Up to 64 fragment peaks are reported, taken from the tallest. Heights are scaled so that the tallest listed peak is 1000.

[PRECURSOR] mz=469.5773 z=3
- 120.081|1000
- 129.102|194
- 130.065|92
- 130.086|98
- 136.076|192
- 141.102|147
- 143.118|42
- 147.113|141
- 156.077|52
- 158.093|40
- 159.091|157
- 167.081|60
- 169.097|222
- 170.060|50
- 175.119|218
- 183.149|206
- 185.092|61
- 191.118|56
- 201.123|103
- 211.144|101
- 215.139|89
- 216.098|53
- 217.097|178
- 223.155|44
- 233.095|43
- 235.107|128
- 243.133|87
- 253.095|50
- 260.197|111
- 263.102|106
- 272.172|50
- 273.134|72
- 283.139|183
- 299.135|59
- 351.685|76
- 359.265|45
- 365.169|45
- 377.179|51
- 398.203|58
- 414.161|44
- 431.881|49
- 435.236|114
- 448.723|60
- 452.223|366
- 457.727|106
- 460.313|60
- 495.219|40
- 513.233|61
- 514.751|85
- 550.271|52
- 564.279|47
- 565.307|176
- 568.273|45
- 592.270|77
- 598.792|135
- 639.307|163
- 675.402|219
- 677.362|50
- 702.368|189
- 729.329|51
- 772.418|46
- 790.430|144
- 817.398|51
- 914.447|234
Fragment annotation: y_1 +R = 175.119; y_4 +GGY = 452.223; y_5 +I = 565.307; y_6 +H = 702.368; y_6++ = 351.685; y_7 +D = 817.398; y_8 +P = 914.447; y_8++ = 457.727; y_9++ +N = 514.751; y_10++ +A = 550.271; y_11++ +P = 598.792; y_12+++ +P = 431.881; b_2 +LP = 211.144; y_1-NH3 = 158.093; y_8-H2O++ = 448.723; a_2 = 183.149; internal PAN = 283.139; internal PANPD = 495.219; internal PPANPD = 592.270; imm. Y = 136.076
Peptide matches:
- LPPANPDHIGGYR | firm, 99%
Molecular formula: C63H95N19O18 | Calculated monoisotopic mass: 1405.7102 Da | Precursor mass error: -0.1 ppm | Intensity explained: 36% | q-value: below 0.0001 | Source protein: Electrogenic aspartate/glutamate antiporter SLC25A12, mitochondrial (Slc25a12, Q8BH59) | Protein's organism: Mus musculus | Measured neutral mass: 1405.710 Da

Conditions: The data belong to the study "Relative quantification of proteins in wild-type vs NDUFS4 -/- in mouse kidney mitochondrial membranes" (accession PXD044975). The sample is from Mus musculus. The sample: material: kidney mitochondrial membranes; genotype: wild type; health: healthy; time: age 4-5 weeks. The proteins were cleaved with trypsin. Fragmentation was carried out by HCD, with Q Exactive HF as the instrument.